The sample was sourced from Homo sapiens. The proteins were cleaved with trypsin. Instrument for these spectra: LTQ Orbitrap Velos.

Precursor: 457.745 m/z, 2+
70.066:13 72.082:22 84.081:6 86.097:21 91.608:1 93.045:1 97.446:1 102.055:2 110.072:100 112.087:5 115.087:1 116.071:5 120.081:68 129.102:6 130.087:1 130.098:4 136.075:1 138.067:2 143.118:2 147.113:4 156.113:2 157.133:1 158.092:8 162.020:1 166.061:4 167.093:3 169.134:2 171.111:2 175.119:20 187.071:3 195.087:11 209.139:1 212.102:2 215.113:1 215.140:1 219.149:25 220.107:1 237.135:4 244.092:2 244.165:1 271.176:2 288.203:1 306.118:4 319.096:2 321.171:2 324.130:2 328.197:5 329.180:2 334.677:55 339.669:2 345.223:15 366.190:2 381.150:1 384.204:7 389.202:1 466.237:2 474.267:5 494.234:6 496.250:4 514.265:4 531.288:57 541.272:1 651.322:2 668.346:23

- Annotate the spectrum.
  175.119  y1
288.203  y2
345.223  y3
474.267  y4
531.288  y5
668.346  y6
334.677  y6^2
384.204  b3
158.092  y1-NH3
271.176  y2-NH3
328.197  y3-NH3
514.265  y5-NH3
651.322  y6-NH3
366.190  b3-H2O
219.149  a2
143.118  int GL-CO
167.093  int HG-CO
171.111  int GL
187.071  int GE
195.087  int HG
209.139  int VH-CO
237.135  int VH
244.092  int GEG
306.118  int HGE-H2O
324.130  int HGE
381.150  int HGEG
72.082  Imm-V
86.097  Imm-L/I
102.055  Imm-E
110.072  Imm-H
112.087  Imm-R-NH3
120.081  Imm-F

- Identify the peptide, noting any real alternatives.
  FVHGEGLR
Match confidence: 99%

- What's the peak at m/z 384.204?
  For m/z 384.204, the assignment is b3: the first 3 residues (FVH), charge 1+.

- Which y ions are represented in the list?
  y1, y2, y3, y4, y5 and y6.

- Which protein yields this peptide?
  Translocator protein (TSPO, P30536), residues 25 to 32.